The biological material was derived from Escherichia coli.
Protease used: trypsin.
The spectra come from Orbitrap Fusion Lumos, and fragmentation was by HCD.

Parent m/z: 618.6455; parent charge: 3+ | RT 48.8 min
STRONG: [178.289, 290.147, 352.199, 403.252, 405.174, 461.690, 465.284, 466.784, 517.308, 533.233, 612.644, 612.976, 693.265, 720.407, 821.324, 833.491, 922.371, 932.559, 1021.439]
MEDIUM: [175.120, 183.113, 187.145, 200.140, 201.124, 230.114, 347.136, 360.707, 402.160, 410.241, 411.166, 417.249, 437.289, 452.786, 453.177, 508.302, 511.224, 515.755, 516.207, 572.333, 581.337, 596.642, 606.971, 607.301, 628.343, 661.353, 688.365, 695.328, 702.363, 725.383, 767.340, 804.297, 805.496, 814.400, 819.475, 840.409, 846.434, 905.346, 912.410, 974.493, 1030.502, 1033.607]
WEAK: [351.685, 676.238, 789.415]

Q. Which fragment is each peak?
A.
175.120  y1 +R
290.147  y2 +D
405.174  y3 +N(deam)
533.233  y4 +Q
693.265  y5 +C(cam)
347.136  y5++
821.324  y6 +Q
411.166  y6++
922.371  y7 +T
461.690  y7++
1021.439  y8 +V
511.224  y8++
695.328  y12++
352.199  b3 +ITH
465.284  b4 +I
720.407  b7 +PTG
360.707  b7++
833.491  b8 +I
417.249  b8++
932.559  b9 +V
466.784  b9++
1033.607  b10 +T
517.308  b10++
581.337  b11++ +Q
661.353  b12++ +C(cam)
725.383  b13++ +Q
840.409  b15++ +N(deam)D
516.207  y4-NH3
676.238  y5-NH3
804.297  y6-NH3
402.160  y6-H2O++
905.346  y7-NH3
453.177  y7-NH3++
508.302  b10-H2O++
572.333  b11-H2O++
187.145  a2
437.289  a4
805.496  a8
612.644  prec-H2O+++
612.976  prec-NH3+++
183.113  int VT-H2O
201.124  int VT
230.114  int TQ

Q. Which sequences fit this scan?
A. ITHIPTGIVTQC(cam)QN(deam)DR (confidence 99%)

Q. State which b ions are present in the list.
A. b3, b4, b7, b8, b9, b10, b11, b12, b13 and b15.

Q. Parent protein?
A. Peptide chain release factor 2 (prfB, P66024), residues 263 to 278.

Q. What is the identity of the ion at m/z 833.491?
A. The ion b8 accounts for m/z 833.491: the first 8 residues (ITHIPTGI), charge 1+.

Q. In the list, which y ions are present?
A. y1, y2, y3, y4, y5, y6, y7, y8 and y12.